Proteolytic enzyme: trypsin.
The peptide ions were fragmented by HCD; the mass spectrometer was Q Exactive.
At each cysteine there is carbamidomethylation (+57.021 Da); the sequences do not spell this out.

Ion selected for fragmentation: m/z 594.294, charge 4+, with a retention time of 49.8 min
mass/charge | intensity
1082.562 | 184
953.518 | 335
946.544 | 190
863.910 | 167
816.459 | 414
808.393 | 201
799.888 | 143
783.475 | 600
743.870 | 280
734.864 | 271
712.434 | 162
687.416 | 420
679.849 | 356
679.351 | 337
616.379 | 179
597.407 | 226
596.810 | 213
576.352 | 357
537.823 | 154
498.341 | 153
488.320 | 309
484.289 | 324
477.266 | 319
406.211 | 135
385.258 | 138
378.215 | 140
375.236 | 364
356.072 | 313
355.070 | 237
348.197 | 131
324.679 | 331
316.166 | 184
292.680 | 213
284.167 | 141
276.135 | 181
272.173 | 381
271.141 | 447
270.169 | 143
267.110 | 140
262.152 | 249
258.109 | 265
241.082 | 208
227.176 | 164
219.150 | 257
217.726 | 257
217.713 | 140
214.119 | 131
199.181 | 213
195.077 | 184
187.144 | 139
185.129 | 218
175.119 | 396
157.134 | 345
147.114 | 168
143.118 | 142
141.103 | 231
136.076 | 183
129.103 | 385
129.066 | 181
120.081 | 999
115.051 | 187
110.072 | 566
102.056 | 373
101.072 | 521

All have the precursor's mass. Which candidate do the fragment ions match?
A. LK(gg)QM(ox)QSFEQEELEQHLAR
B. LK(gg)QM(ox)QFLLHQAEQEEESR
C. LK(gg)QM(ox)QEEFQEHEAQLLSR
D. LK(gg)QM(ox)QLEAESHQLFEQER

C
b and y ions that find a matching peak: 4 for A, 6 for B, 15 for C and 4 for D.

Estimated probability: 99%
Interpreted peaks: 175.119 y1, 262.152 y2, 375.236 y3, 488.320 y4, 616.379 y5, 687.416 y6, 816.459 y7, 953.518 y8, 477.266 y8 2+, 1082.562 y9, 679.351 y11 2+, 743.870 y12 2+, 808.393 y13 2+, 484.289 b3, 316.166 b4 2+, 596.810 y10-H2O 2+, 734.864 y12-H2O 2+, 863.910 y14-NH3 2+, 199.181 internal LL-CO, 227.176 internal LL, 258.109 internal QE, 267.110 internal EH, 276.135 internal FQ, 101.072 Q immonium, 102.056 E immonium, 110.072 H immonium, 120.081 F immonium, 679.849 y11 2+ 13C